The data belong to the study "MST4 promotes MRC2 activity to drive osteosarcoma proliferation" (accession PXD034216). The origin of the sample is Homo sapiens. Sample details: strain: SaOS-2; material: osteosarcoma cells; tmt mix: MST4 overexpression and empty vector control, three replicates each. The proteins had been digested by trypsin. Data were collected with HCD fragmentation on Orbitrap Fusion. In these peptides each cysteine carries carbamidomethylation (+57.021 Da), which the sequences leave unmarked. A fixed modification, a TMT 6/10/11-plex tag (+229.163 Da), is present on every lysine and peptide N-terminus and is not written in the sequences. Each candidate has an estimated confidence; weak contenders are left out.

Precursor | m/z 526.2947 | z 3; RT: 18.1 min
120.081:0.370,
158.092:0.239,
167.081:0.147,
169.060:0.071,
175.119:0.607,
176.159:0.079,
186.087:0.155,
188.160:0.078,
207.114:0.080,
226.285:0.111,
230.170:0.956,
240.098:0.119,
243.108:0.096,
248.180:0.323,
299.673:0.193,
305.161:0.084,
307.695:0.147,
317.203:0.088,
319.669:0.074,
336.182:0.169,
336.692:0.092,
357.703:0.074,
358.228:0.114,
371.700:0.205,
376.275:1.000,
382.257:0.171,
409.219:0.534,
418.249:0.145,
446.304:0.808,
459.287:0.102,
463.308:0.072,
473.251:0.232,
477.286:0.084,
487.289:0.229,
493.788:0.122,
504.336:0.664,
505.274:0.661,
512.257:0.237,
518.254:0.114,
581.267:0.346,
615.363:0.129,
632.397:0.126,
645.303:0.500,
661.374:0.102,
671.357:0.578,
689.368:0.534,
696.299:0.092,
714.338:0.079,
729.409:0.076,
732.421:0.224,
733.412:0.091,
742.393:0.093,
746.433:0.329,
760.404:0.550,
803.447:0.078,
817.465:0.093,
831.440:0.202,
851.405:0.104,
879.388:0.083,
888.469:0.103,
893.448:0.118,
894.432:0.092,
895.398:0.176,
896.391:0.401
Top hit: STSPSAAGGQQK - secure
Modifications: only the fixed ones
Formula: C60[13C]8H115N17[15N]2O23
Monoisotopic mass: 1575.8622 Da
Error: +0.0 ppm
Cleavages seen: 10 of 11
Organism: Homo sapiens
Precursor neutral mass: 1575.862 Da
Residues the ladder does not order: P4-S5
Peak identities: {"186.087": "internal AGG", "230.170": "tag ion", "243.108": "internal GGQ", "317.203": "b1", "336.692": "y4-NH3²⁺", "376.275": "y1", "418.249": "b2", "477.286": "a3", "504.336": "y2", "505.274": "b3", "615.363": "y3-NH3", "632.397": "y3", "661.374": "a5", "671.357": "b5-H2O", "689.368": "b5", "729.409": "y5-NH3", "742.393": "b6-H2O", "746.433": "y5", "760.404": "b6", "803.447": "a7", "817.465": "y6", "831.440": "b7", "888.469": "b8"}